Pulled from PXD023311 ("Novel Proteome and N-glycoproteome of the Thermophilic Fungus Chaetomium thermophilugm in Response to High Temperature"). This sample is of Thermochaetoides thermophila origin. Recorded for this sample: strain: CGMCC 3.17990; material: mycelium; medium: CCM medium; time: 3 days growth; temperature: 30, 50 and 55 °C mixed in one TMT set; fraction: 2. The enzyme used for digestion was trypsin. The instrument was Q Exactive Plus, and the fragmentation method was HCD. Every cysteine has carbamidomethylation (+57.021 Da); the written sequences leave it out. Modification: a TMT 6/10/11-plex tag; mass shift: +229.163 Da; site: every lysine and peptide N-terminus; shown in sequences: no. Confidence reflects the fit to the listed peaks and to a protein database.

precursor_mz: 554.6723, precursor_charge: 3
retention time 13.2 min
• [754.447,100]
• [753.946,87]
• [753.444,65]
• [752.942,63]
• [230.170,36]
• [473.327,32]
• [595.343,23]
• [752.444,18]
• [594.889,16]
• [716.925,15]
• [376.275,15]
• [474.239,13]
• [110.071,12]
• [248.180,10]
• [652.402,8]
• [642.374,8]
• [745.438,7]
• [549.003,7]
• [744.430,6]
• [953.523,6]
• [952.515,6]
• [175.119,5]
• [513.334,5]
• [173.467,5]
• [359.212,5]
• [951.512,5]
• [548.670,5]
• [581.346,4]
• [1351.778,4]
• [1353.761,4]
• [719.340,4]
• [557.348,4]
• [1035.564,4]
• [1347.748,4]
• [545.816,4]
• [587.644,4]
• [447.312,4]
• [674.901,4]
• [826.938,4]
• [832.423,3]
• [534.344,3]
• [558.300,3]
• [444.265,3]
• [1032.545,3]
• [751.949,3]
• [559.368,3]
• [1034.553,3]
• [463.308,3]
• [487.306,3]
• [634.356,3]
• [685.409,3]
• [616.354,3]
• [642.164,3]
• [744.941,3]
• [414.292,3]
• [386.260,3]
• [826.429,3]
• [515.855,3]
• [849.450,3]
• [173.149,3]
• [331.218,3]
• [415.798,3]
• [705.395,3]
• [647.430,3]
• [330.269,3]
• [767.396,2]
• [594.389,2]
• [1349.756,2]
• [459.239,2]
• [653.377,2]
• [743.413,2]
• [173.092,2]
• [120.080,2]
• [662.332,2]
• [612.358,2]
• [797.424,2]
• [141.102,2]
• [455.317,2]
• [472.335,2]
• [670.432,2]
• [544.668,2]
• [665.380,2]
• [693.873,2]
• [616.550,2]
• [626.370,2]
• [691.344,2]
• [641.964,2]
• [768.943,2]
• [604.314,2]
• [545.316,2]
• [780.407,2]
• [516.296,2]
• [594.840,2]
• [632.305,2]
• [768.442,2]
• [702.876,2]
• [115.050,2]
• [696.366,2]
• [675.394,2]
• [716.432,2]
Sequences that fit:
* EDASSLKPK | 0.99
Elemental formula: C65[13C]12H131N14[15N]3O22; Mass error: -1.1 ppm; Cleavages seen: 8 of 8; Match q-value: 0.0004; Protein: Iron-sulfur clusters transporter ATM1, mitochondrial (CTHT_0050000, G0SBE6); Protein positions: 61-69; Taxon: Chaetomium thermophilum; Measured neutral mass: 1660.995 Da; Residues whose order the peaks leave open: none
Peak labels: intact tag 230.170, a1 331.218, b1 359.212, y1 376.275, y3++ 415.798, y2-H2O 455.317, y4++ 472.335, y2 473.327, b2 474.239, y5++ 515.855, p-H2O+++ 548.670, p-NH3+++ 549.003, y6++ 559.368, y7++ 594.889, b7++ 595.343, a4 604.314, b4 632.305, y8++ 652.402, a5 691.344, b5 719.340, b6 832.423